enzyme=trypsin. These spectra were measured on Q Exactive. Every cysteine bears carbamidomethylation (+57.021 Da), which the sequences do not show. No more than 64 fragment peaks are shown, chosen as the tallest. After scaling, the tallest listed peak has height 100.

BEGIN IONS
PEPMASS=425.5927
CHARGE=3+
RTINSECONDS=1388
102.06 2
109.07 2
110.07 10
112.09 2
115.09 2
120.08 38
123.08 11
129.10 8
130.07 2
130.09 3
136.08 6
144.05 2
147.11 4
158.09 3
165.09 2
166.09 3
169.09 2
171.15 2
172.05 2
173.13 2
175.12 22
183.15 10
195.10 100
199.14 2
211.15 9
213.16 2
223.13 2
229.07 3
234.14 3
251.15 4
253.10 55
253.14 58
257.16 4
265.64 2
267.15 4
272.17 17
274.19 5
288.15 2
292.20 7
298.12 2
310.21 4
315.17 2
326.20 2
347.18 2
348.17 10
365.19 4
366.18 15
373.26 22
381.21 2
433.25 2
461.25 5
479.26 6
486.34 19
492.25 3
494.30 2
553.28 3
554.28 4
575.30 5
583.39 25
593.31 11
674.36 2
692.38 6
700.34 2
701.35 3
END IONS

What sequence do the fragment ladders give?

At charge 3+, a precursor m/z of 425.5927 gives a neutral mass of 1273.756 Da.

The y-ion series, read from the C-terminus, with a start of 19.018 (water plus a proton):
y1 175.12: +156.10 = R
y2 274.19: +99.07 = V
y3 373.26: +99.07 = V
y4 486.34: +113.08 = L/I
y5 583.39: +97.05 = P
Subtracting the last y ion from MH+: 691.37 = a gap, not read here

b series, read from the N-terminus, beginning at a proton (1.007):
b? 366.18: +365.17 = a gap, not read here
b? 479.26: +113.08 = L/I
b? 593.31: +114.05 = N
b? 692.38: +99.07 = V

Sequence with mass gaps: [365.17]LNVPLVVR. Mass does not tell L from I, so L stands for either.

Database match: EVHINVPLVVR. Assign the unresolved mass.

The gap of 365.17 is EVH, calculated 365.170.
Its calculated mass is 1273.751 Da, and the precursor gives 1273.756.

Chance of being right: 0.99
Labelled peaks: y1 (175.12), y2 (274.19), y3 (373.26), y4 (486.34), y5 (583.39), y5++ (292.20), b3 (366.18), b4 (479.26), b5 (593.31), b6 (692.38), y1-NH3 (158.09), y2-NH3 (257.16), b3-H2O (348.17), b4-H2O (461.25), b5-H2O (575.30), b5-H2O++ (288.15), b6-H2O (674.36), a1 (102.06), int(VPL) (310.21), int(HIN) (365.19), Imm-H (110.07), Imm-R-NH3 (112.09)